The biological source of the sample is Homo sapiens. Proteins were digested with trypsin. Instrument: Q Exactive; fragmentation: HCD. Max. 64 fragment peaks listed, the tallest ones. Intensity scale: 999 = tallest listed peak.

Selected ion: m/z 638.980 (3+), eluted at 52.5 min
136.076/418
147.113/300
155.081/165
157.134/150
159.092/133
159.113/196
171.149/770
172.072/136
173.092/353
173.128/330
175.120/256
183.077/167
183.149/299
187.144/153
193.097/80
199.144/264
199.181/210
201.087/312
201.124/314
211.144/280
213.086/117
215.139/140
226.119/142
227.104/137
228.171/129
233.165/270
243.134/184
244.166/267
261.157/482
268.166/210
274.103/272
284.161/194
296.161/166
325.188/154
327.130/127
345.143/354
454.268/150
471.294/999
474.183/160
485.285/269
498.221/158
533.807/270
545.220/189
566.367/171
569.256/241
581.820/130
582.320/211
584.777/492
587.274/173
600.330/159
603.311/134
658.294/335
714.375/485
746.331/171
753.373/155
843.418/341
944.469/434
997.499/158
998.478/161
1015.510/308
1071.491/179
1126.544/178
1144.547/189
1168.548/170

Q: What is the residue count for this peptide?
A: Residue count: 18.

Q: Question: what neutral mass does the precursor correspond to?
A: Taking the proton mass 1.00728 off the m/z and then multiplying by 3 gives 1913.918 Da.

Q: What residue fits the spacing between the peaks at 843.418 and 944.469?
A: Difference 101.051, in line with threonine (T) (residue mass 101.048).

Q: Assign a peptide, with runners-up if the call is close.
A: EAISDAALEATENEPLNK (99%)

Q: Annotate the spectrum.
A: 471.294: y4 | 714.375: y6 | 261.157: y2 | 944.469: y8 | 345.143: internal TEN | 173.092: a2 | 843.418: y7 | 658.294: b7 | 173.128: internal IS-CO | 201.124: internal IS | 201.087: b2 | 1015.510: y9 | 147.113: y1 | 183.149: internal PL-CO | 211.144: internal PL | 274.103: internal SDA | 569.256: b6-H2O | 582.320: y5-H2O | 1144.547: y10 | 243.134: internal LE | 1126.544: y10-H2O | 587.274: b6 | 183.077: b2-H2O | 296.161: b3-H2O | 998.478: y9-NH3 | 474.183: internal TENE | 600.330: y5 | 498.221: b5-H2O | 997.499: y9-H2O | 753.373: b8-H2O | 325.188: internal PLN | 454.268: y4-NH3 | 215.139: internal LE-CO | 227.104: internal EP | 327.130: internal TEN-H2O